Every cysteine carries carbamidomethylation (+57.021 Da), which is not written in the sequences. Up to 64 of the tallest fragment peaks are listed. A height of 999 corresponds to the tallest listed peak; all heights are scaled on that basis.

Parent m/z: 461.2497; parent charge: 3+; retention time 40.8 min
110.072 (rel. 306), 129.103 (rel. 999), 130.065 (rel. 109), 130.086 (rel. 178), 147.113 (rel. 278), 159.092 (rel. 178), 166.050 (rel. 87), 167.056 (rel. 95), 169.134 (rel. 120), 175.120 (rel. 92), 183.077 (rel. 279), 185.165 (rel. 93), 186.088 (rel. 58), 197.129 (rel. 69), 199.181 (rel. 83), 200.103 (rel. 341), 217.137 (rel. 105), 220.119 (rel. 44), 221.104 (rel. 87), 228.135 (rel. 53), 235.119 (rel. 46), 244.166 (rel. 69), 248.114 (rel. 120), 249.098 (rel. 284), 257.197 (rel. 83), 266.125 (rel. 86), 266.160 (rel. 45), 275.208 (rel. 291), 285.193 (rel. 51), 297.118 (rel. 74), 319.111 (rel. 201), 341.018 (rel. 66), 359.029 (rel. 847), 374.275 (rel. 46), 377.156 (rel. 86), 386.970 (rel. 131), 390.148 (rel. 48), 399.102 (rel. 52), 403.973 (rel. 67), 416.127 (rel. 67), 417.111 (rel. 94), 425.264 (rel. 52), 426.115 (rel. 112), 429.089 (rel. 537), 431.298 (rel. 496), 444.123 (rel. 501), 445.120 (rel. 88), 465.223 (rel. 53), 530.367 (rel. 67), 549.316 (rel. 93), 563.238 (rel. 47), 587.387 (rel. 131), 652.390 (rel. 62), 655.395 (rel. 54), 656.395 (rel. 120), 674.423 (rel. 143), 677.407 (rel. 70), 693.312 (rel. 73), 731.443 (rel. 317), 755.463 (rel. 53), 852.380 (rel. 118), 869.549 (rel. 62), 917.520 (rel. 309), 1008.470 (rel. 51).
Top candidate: AQQHWGSGVGVKK
Est. probability: 99%
Modified residues: none; Formula: C61H96N20O17; Calculated mass: 1380.7262 Da; Precursor mass error: +0.8 ppm; Share of listed intensity explained: 47%; Backbone bonds with an ion: 10 of 12; From protein: DNA polymerase delta subunit 2 (POLD2, P49005); Residues: 69-81; Species: Homo sapiens; Observed mass: 1380.727 Da; Order taken from the database: A1-Q2, Q3-H4
Ions assigned:
- 110.072: imm H
- 129.103: y1-H2O
- 130.086: y1-NH3
- 147.113: y1
- 159.092: imm W
- 183.077: b2-NH3
- 200.103: b2
- 257.197: y2-H2O
- 275.208: y2
- 285.193: internal GVK
- 374.275: y3
- 431.298: y4
- 465.223: b4
- 530.367: y5
- 587.387: y6
- 674.423: y7
- 731.443: y8
- 852.380: b8
- 917.520: y9
- 1008.470: b10

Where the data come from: Source organism: Homo sapiens. The sample: strain: HEK293T; material: cells; method: Q Exactive, data-dependent MS/MS. Proteins were digested with trypsin. The method of fragmentation was HCD.